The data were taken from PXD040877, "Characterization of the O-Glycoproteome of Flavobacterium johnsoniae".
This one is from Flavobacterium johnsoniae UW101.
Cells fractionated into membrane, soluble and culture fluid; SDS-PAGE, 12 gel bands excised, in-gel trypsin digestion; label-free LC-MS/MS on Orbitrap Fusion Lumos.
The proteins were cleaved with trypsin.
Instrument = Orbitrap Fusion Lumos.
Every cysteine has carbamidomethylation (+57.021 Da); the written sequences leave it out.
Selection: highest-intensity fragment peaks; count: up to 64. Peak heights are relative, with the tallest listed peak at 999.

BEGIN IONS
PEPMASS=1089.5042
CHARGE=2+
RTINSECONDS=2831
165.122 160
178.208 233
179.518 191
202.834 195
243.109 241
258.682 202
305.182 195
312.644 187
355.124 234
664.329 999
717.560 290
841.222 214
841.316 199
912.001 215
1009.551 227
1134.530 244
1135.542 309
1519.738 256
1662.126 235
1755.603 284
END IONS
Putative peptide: NGAETWGGASLNLENPFDGTK (0.90)
PTMs: none
Formula: C94H140N26O34
Precursor mass error: -4.0 ppm
Bond coverage: 4 of 20
Protein match: Hypothetical lipoprotein (Fjoh_2433, A5FH58)
Position in protein: 417-437
Organism: Flavobacterium johnsoniae
Measured neutral mass: 2176.994 Da
Residues the ladder does not order: N1-A3, E4-W6, G7-N15, P16-D18, G19-K21
Fragment assignments: 305.182 [y(3)], 664.329 [y(6)], 1519.738 [y(15)], 243.109 [b(3)], 355.124 [b(4)-NH3]